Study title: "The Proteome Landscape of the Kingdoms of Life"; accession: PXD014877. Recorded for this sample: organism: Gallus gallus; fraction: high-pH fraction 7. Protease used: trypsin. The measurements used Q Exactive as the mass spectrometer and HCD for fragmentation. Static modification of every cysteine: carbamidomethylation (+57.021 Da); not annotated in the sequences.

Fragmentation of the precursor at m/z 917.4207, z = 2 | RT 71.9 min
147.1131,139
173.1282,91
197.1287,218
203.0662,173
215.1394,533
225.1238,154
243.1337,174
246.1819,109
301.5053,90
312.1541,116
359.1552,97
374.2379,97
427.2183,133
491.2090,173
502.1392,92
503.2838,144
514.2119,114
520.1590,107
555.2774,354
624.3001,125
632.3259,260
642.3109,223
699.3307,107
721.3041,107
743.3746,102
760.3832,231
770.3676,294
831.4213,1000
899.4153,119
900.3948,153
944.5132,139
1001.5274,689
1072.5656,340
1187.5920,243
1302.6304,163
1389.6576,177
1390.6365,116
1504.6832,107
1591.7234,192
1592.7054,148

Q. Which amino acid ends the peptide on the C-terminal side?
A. Lysine [K].

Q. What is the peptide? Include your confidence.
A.
1. ELSDSDDAGIAQEEQVK (99%)

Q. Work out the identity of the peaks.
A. {"831.4213": "y7+", "1001.5274": "y9+", "215.1394": "a2+", "1072.5656": "y10+", "632.3259": "y5+", "1187.5920": "y11+", "760.3832": "y6+", "1591.7234": "y15+", "1389.6576": "y13+", "243.1337": "b2+", "203.0662": "SD internal", "1302.6304": "y12+", "225.1238": "b2-H2O+", "503.2838": "y4+", "944.5132": "y8+", "147.1131": "y1+", "312.1541": "b3-H2O+", "514.2119": "b5-H2O+", "246.1819": "y2+", "1504.6832": "y14+", "374.2379": "y3+"}

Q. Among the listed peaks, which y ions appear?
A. y1, y2, y3, y4, y5, y6, y7, y8, y9, y10, y11, y12, y13, y14 and y15.

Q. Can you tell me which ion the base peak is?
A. m/z 831.4213 = y7+; the last 7 residues (AQEEQVK), charge 1+.

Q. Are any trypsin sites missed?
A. None present.